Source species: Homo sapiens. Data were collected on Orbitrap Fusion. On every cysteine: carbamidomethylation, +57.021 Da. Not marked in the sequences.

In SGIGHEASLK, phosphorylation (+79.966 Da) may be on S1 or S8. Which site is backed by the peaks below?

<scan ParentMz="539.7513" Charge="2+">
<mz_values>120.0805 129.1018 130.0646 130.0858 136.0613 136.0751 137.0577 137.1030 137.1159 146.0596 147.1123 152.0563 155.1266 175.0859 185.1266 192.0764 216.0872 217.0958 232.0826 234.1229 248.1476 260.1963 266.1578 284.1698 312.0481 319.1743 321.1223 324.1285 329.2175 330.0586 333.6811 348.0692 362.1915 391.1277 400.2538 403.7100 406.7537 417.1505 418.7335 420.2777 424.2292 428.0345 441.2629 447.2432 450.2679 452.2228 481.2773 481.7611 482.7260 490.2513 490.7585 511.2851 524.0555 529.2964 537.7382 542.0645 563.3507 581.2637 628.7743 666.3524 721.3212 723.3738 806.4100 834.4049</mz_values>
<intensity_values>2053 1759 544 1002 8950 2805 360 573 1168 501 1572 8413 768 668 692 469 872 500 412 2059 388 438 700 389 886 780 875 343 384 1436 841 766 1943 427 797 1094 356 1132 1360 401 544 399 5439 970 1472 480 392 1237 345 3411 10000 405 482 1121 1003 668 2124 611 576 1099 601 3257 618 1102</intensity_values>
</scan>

b5 at 452.2228 and b6 at 581.2637 can be matched with the modification on S8, but not with it on S1. Assigned site S8: SGIGHEAS[Phospho]LK.

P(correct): 99%
Fragment ions: 147.1123 is y1, 260.1963 is y2, 452.2228 is b5, 581.2637 is b6, 129.1018 is y1-H2O, 130.0858 is y1-NH3, 329.2175 is y3-H3PO4, 400.2538 is y4-H3PO4, 529.2964 is y5-H3PO4, 666.3524 is y6-H3PO4, 333.6811 is y6-H3PO4 2+, 723.3738 is y7-H3PO4, 362.1915 is y7-H3PO4 2+, 418.7335 is y8-H3PO4 2+, 447.2432 is y9-H3PO4 2+, 721.3212 is b8-H3PO4, 834.4049 is b9-H3PO4, 424.2292 is a5, 490.7585 is p-H3PO4 2+, 324.1285 is int. GHE